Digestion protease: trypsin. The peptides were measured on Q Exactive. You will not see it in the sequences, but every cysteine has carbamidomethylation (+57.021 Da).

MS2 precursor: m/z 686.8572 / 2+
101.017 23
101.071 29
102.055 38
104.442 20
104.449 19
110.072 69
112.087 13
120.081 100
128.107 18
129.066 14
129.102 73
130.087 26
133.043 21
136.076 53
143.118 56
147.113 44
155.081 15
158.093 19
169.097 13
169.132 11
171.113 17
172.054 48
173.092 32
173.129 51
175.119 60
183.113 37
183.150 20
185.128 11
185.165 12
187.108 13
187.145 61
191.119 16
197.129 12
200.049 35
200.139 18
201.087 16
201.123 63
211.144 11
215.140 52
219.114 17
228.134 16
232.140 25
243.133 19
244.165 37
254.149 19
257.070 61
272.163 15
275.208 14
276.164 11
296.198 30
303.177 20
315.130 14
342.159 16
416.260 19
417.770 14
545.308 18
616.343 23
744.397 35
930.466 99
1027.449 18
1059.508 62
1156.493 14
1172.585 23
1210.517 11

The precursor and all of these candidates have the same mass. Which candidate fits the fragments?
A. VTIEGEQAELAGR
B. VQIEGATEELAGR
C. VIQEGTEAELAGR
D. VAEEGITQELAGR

The answer is VTIEGEQAELAGR, option A.

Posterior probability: 0.99
Marked peaks: y9 930.466 | b2 201.123 | y10 1059.508 | y1 175.119 | a2 173.129 | E immonium 102.055 | b2-H2O 183.113 | y7 744.397 | b3-H2O 296.198 | Q immonium 101.071 | y2 232.140 | y11 1172.585 | y6 616.343 | y3 303.177 | y1-NH3 158.093 | y4 416.260 | y5 545.308 | internal GEQ 315.130 | R-NH3 immonium 112.087